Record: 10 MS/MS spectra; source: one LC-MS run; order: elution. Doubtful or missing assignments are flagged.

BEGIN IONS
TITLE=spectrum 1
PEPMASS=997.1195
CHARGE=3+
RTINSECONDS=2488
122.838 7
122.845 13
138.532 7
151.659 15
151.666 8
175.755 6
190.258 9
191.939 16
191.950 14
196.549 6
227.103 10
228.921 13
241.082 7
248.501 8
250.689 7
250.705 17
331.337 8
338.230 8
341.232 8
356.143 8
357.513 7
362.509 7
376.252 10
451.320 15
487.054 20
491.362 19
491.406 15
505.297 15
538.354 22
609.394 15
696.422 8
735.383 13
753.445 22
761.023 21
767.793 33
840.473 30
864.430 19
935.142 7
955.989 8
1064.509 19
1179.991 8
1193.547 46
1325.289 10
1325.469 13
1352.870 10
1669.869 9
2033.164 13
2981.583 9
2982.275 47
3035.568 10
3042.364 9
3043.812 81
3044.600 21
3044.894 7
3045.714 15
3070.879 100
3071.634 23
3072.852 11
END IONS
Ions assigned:
- internal EEP, 356.143
- b1, 376.252
- y1, 451.320
- b2, 505.297
- y2, 538.354
- y3, 609.394
- y4, 696.422
- b4, 735.383
- y5, 753.445
- y6, 840.473
- b5, 864.430
- b7, 1064.509
- b8, 1193.547
Top hit: [TMTpro]-AETEEAEEPEEDGEDNASGSASK[TMTpro]
How sure: 99%

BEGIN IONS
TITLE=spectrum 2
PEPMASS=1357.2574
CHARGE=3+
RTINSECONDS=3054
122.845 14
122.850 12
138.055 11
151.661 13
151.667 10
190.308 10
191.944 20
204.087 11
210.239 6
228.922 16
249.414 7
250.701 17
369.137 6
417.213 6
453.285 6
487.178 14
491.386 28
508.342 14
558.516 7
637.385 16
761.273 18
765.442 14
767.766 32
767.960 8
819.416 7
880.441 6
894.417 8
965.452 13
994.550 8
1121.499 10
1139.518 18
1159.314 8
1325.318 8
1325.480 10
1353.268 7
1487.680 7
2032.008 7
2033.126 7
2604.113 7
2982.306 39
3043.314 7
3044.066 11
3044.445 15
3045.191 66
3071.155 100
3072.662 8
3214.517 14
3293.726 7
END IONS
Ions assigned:
- y2, 508.342
- y3, 637.385
- y4, 765.442
- b7, 894.417
- b8, 965.452
- y7, 994.550
- b10-H2O, 1121.499
- b10, 1139.518
- y21, 2604.113
Top hit: [TMTpro]-EGGGDSSASSPTEEEQEQGEMSAC[Carbamidomethyl]SDEGTAQEGK[TMTpro]
How sure: 60%

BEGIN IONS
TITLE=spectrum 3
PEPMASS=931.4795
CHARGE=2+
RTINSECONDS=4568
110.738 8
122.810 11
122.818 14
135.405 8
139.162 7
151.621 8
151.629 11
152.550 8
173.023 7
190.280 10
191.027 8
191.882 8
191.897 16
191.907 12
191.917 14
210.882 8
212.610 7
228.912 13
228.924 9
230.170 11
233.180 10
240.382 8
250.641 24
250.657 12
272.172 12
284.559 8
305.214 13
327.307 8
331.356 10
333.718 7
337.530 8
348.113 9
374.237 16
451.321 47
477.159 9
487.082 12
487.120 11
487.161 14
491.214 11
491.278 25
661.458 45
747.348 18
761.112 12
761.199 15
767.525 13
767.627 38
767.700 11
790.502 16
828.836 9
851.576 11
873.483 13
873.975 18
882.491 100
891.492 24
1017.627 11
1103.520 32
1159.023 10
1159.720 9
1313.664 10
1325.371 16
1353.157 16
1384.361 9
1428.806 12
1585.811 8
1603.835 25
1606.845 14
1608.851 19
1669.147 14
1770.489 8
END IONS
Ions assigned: no assignments
Top hit: no reliable match

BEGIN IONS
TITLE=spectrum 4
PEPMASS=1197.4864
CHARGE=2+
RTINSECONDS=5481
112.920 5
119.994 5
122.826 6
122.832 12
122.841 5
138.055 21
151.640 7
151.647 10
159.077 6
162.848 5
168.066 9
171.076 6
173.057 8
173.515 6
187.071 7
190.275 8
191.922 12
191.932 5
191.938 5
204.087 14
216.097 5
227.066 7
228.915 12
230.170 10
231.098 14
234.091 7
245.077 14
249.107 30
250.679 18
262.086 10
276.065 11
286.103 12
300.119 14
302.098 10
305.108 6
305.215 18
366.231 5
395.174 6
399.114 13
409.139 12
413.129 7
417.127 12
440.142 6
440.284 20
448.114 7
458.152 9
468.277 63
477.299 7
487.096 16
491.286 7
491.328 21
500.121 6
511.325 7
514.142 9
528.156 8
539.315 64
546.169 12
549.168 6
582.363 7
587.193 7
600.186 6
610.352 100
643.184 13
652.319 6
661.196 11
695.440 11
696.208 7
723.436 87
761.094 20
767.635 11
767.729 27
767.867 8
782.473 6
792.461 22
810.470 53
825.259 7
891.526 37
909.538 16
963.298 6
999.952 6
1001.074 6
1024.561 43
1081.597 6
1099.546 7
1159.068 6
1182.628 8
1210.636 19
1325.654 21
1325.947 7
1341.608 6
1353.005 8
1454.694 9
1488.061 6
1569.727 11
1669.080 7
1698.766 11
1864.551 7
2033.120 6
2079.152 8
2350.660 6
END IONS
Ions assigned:
- internal GE-CO, 159.077
- internal DG, 173.057
- internal GE, 187.071
- internal ED-H2O, 227.066
- y2-H2O, 231.098
- internal C[Carbamidomethyl]T-CO, 234.091
- internal ED, 245.077
- y2, 249.107
- internal C[Carbamidomethyl]T, 262.086
- internal DC[Carbamidomethyl], 276.065
- internal DGE, 302.098
- tag ion, 305.215
- y3, 409.139
- internal DGED, 417.127
- a1, 440.284
- internal GDDC[Carbamidomethyl], 448.114
- b1, 468.277
- a2, 511.325
- b2, 539.315
- a3, 582.363
- b3, 610.352
- a4, 695.440
- y6, 696.208
- b4, 723.436
- a5, 782.473
- b5-H2O, 792.461
- b5, 810.470
- y7, 825.259
- b6-H2O, 891.526
- b6, 909.538
- b7, 1024.561
- b8, 1081.597
- a9, 1182.628
- b9, 1210.636
- b10, 1325.654
- b11, 1454.694
- b12, 1569.727
- b13, 1698.766
Top hit: [TMTpro]-YAALSVDGEDEDEGDDC[Carbamidomethyl]TE
How sure: 99%

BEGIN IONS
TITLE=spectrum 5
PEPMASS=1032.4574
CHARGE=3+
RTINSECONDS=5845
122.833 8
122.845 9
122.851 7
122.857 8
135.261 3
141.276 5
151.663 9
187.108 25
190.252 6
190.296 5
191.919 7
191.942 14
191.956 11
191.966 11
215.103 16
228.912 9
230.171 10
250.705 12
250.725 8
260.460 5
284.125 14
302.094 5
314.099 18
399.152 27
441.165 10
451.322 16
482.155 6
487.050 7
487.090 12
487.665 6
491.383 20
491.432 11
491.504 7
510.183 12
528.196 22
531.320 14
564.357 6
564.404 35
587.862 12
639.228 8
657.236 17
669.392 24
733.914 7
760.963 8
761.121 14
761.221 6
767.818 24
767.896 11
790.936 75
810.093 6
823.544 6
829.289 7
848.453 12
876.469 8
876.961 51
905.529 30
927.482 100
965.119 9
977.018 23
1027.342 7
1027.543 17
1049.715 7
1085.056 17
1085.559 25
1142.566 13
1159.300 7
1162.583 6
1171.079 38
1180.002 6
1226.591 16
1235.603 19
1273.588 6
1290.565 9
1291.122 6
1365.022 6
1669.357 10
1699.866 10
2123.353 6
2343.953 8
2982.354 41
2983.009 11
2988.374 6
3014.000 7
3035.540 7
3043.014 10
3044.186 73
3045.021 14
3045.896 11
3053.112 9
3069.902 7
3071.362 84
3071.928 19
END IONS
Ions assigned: no assignments
Top hit: unassigned

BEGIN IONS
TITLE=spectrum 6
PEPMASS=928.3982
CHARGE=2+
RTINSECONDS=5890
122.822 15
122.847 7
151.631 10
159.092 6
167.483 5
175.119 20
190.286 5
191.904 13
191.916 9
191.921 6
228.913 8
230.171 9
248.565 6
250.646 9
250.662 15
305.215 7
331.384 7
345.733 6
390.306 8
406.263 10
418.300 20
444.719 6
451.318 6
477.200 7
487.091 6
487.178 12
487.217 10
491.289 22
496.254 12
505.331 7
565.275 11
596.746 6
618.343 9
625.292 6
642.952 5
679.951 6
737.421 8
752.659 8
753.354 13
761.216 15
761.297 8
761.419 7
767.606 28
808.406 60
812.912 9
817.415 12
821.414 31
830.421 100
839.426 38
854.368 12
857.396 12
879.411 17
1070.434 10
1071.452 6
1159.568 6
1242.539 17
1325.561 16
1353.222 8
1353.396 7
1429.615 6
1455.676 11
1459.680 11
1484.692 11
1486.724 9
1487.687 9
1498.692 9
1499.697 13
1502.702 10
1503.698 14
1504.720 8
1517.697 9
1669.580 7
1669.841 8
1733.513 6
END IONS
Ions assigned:
- y1, 175.119
- tag ion, 305.215
- a1, 390.306
- b1, 418.300
- y4, 496.254
- b2, 505.331
- y5, 625.292
- b4-H3PO4, 737.421
- y6, 753.354
- precursor-H3PO4 2+, 879.411
Top hit: [TMTpro]-LSYS[Phospho]TS[Phospho]QEFSSR
How sure: 45%
Runners-up: [TMTpro]-LSYS[Phospho]T[Phospho]SQEFSSR [15%]; [TMTpro]-LSYST[Phospho]S[Phospho]QEFSSR [10%]

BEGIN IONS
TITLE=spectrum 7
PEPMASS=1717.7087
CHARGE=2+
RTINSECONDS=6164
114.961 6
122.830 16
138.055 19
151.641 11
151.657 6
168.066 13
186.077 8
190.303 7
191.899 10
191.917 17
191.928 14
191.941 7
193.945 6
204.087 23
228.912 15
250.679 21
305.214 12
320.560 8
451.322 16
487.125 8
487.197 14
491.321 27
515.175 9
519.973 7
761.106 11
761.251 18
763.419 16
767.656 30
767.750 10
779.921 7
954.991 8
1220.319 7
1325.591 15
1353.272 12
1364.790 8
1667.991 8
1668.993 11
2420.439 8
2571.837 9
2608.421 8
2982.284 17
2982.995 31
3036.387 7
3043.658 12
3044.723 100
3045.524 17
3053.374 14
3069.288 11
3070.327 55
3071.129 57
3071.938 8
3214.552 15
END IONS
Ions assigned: no assignments
Top hit: unidentified

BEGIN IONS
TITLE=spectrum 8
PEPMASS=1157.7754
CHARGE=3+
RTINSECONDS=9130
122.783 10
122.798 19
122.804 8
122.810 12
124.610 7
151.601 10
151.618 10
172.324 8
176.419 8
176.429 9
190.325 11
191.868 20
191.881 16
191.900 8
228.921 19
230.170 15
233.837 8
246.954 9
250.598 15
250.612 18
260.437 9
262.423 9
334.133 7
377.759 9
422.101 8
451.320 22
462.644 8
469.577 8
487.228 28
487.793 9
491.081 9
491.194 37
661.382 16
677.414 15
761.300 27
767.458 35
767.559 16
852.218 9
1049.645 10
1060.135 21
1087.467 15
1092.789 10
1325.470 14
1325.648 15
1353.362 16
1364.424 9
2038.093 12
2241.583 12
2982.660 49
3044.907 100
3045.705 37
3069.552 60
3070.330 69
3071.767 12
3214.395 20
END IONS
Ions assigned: no assignments
Top hit: unidentified

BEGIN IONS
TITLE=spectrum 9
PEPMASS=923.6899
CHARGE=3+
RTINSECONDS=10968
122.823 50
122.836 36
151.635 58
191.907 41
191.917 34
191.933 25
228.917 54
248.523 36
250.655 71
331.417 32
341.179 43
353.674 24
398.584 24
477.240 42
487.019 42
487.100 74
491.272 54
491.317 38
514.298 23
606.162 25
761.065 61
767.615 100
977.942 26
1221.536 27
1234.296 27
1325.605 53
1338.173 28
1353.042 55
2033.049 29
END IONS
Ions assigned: no assignments
Top hit: unknown

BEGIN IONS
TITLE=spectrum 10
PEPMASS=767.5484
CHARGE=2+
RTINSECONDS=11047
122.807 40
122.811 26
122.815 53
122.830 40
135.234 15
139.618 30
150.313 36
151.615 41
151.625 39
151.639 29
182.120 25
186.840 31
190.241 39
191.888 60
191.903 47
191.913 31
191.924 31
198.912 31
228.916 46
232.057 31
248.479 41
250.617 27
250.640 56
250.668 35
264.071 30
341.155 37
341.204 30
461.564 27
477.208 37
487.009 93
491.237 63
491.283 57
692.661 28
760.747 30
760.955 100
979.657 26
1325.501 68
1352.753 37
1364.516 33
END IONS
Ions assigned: no assignments
Top hit: not identified

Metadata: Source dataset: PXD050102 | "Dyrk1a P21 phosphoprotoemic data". The sample was sourced from Mus musculus. Sample details: material: whole brain; time: postnatal day 21; extract: phosphopeptide immunoaffinity enrichment. Protein digestion was performed with trypsin. The fragmentation method was HCD, and the measurements were made on Orbitrap Fusion.